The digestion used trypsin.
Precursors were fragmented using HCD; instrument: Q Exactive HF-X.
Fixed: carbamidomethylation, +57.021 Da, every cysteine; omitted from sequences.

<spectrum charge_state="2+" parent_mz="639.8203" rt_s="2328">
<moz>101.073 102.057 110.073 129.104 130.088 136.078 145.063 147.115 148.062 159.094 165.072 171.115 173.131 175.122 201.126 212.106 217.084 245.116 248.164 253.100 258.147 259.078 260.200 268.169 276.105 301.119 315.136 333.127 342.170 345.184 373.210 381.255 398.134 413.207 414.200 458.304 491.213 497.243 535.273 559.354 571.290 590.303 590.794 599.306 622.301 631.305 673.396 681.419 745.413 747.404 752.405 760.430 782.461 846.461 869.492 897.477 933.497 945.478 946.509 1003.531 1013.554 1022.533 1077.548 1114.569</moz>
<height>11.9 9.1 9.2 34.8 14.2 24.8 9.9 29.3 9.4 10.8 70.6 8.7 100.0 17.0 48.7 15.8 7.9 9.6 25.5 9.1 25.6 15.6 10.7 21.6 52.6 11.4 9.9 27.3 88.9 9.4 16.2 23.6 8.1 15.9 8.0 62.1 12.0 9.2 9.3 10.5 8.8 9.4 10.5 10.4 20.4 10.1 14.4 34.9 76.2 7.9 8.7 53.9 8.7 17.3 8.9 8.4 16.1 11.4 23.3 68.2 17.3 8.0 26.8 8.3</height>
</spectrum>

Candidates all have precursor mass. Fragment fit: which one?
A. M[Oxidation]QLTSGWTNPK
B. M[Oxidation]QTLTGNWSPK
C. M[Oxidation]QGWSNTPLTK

Choice C, M[Oxidation]QGWSNTPLTK.

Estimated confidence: 99%
Annotation:
147.115 y1
248.164 y2
458.304 y4
559.354 y5
673.396 y6
760.430 y7
946.509 y8
1003.531 y9
276.105 b2
333.127 b3
129.104 y1-H2O
130.088 y1-NH3
1114.569 y10-NH3
212.106 b2-CH4SO
259.078 b2-NH3
631.305 prec-NH3^2
101.073 imm. Q
159.094 imm. W
Likely also present: SLGSSTPINM[Oxidation]VR (2+, m/z 639.34): y1 175.122, b2 201.126, b3 258.147, b4 345.184, y4 535.273, y6 745.413, y7 846.461, y8 933.497, y10 1077.548